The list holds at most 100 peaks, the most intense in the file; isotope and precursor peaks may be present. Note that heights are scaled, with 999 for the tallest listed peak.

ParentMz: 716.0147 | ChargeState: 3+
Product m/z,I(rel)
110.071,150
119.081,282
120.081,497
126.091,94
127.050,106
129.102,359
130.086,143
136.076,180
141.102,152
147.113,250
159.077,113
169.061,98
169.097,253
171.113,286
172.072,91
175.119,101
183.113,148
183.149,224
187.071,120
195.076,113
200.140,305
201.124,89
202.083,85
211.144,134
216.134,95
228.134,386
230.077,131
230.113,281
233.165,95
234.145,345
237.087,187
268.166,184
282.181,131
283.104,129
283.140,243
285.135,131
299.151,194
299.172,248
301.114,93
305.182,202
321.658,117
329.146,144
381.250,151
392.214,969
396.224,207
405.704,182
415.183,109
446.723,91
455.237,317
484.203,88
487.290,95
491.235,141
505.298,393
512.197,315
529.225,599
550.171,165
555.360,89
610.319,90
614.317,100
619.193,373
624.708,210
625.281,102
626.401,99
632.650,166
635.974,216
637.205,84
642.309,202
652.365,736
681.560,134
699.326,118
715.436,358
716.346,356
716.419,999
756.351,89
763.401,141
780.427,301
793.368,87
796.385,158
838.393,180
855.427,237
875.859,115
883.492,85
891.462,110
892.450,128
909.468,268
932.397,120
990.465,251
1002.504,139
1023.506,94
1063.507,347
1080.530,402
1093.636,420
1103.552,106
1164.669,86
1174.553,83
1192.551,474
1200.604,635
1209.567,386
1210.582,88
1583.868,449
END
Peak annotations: nothing assigned
Peptide matches: no reliable match

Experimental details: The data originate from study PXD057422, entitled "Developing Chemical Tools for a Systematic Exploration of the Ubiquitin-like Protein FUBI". The sample originates from Homo sapiens. For digestion, trypsin was used. MS/MS acquired on Orbitrap Exploris 480. Where isotope peaks gave a fragment's charge, it was converted to its singly charged m/z.